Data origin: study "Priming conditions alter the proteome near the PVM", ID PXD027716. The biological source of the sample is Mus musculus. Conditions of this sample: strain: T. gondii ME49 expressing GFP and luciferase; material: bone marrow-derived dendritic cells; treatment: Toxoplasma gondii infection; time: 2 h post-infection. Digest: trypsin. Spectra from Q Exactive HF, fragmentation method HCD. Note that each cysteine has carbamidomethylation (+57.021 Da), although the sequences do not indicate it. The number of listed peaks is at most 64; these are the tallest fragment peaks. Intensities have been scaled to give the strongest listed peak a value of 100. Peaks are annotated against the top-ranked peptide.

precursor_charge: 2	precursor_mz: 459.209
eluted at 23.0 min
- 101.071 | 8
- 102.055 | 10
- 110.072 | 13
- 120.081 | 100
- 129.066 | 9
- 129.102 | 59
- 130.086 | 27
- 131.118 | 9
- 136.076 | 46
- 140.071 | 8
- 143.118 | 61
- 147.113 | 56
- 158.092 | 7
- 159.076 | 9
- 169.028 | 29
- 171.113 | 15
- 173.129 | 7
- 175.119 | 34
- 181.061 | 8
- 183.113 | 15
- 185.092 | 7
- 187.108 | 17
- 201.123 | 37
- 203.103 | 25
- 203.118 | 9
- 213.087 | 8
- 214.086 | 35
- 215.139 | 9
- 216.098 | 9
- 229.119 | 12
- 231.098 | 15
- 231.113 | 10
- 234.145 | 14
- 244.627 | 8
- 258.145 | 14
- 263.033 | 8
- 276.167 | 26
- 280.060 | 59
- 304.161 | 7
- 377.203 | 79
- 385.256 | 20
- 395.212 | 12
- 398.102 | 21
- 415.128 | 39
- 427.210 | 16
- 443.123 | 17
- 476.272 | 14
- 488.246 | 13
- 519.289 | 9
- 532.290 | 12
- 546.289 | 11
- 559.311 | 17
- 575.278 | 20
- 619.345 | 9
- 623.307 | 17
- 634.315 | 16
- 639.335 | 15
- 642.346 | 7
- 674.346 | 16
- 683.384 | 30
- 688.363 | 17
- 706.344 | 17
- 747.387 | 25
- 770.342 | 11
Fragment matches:
147.113 y1 +K
234.145 y2 +S
623.307 y5 +EM[Oxidation]L
770.342 y6 +M[Oxidation]
129.102 y1-H2O
130.086 y1-NH3
559.311 y5-CH4SO
706.344 y6-CH4SO
231.113 b2-CH4SO
427.210 precursor-CH4SO 2+
102.055 Imm-E
120.081 Imm-F
Possible identities: {"FM[Oxidation]EM[Oxidation]LSK": "firm, 99%"}
PTMs: oxidation on M2 and oxidation on M4 | Formula: C39H64N8O13S2 | Theoretical neutral mass: 916.4034 Da | Explained intensity: 27% | Observed mass: 916.403 Da | Order not fixed by the main ion series: E3-L5
Probably mixed in: GISQM[Oxidation]PLR, charge 2, m/z 459.25; its peaks: b2 171.113, y1 175.119, b3 258.145, y3 385.256, y4 532.290, y6 747.387